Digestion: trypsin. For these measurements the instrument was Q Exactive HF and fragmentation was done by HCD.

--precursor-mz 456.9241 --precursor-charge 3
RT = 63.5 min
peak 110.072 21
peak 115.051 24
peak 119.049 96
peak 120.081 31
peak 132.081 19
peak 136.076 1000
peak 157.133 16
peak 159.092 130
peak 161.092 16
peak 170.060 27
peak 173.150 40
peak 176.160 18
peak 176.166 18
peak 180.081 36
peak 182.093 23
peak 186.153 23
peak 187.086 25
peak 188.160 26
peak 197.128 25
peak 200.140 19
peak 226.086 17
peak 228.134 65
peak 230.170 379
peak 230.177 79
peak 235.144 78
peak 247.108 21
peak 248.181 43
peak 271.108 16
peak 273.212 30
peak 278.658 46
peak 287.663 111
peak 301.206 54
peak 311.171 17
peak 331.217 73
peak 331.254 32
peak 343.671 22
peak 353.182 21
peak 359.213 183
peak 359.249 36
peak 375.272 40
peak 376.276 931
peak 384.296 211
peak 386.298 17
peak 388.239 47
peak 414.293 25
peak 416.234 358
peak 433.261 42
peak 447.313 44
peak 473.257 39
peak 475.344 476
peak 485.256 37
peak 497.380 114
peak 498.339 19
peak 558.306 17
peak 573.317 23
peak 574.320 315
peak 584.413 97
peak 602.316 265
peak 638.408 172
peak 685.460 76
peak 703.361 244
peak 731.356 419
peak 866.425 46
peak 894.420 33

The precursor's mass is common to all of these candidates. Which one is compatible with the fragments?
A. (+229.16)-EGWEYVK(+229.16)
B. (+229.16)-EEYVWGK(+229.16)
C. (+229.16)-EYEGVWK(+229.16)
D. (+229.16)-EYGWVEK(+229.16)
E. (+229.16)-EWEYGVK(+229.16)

Answer: A, (+229.16)-EGWEYVK(+229.16).

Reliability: 0.99
Marked peaks: 136.076 is Imm-Y | 159.092 is Imm-W | 230.170 is whole tag | 331.217 is a1 | 359.213 is b1 | 359.249 is y1-NH3 | 376.276 is y1 | 388.239 is a2 | 416.234 is b2 | 475.344 is y2 | 574.320 is a3 | 602.316 is b3 | 638.408 is y3 | 703.361 is a4 | 731.356 is b4 | 866.425 is a5 | 894.420 is b5